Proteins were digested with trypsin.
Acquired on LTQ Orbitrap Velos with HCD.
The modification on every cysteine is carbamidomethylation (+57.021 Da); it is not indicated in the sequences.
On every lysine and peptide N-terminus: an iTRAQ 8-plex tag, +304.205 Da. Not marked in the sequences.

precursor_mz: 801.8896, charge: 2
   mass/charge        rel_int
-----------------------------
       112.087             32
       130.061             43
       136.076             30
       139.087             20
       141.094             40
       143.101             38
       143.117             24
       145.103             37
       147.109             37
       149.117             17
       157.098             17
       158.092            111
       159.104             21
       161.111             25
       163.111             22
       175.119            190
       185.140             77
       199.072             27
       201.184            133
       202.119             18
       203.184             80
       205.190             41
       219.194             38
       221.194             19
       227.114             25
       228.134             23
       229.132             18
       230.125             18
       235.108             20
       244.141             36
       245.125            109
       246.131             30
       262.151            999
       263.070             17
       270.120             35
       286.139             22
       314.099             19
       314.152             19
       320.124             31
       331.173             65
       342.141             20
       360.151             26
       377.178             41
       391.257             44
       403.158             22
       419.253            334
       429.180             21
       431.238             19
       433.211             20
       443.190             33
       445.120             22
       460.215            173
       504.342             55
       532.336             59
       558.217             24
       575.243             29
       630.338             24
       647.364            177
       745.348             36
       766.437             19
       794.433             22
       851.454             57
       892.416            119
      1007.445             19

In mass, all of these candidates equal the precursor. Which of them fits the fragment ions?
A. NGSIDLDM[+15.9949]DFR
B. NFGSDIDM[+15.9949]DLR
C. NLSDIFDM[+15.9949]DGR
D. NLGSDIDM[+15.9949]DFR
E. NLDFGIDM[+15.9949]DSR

E, peptide NLDFGIDM[+15.9949]DSR. Tally of matched b and y ions: 2 for A, 2 for B, 3 for C, 3 for D and 9 for E.

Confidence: 0.99
Annotated peaks: y1 (175.119); y2 (262.151); y3 (377.178); y5^2+ (320.124); b1 (419.253); b2 (532.336); b3 (647.364); b4 (794.433); b5 (851.454); y1-NH3 (158.092); y2-H2O (244.141); y2-NH3 (245.125); y3-NH3 (360.151); y4-CH4SO (460.215); y5-CH4SO (575.243); y7-CH4SO (745.348); y8-CH4SO (892.416); y9-CH4SO (1007.445); b3-NH3 (630.338); a1 (391.257); a2 (504.342); a4 (766.437); internal DM[+15.9949] (263.070); internal GID (286.139); internal LDFG (433.211); immonium R-NH3 (112.087); y2-NH3 M+1 (246.131)